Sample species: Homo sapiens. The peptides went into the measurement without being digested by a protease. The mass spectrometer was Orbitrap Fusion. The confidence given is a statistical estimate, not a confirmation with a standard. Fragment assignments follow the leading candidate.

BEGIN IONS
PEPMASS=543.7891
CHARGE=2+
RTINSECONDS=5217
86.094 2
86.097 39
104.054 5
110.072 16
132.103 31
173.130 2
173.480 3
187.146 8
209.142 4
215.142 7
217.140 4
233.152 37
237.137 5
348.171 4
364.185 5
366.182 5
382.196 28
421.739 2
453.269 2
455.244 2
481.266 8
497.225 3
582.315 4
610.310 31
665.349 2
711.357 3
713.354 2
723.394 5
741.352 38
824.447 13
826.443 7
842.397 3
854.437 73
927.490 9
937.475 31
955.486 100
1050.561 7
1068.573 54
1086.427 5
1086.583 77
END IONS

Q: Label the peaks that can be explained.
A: 132.10 = y1 +L, 233.15 = y2 +T, 382.20 = b3 +MLH, 481.27 = b4 +V, 610.31 = b5 +E, 741.35 = b6 +M, 854.44 = b7 +L, 955.49 = b8 +T, 215.14 = y2-H2O, 824.45 = y7-H2O, 364.19 = b3-H2O, 937.48 = b8-H2O, 217.14 = a2, 453.27 = a4, 582.32 = a5, 713.35 = a6, 826.44 = a7, 927.49 = a8, 1086.58 = parent, 209.14 = internal HV-CO, 237.14 = internal HV, 348.17 = internal HVE-H2O, 366.18 = internal HVE, 497.23 = internal HVEM, 86.10 = immonium L/I, 104.05 = immonium M, 110.07 = immonium H

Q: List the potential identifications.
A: MLHVEMLTL
Reliability: high

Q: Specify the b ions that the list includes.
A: b3, b4, b5, b6, b7 and b8.

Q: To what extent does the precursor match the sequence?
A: Error in ppm: +2.1 (calculated m/z 543.7879).

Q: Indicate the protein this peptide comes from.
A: Ephrin-A5 (EFNA5, P52803), residues 1 to 9.

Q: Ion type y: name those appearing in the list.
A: y1 and y2.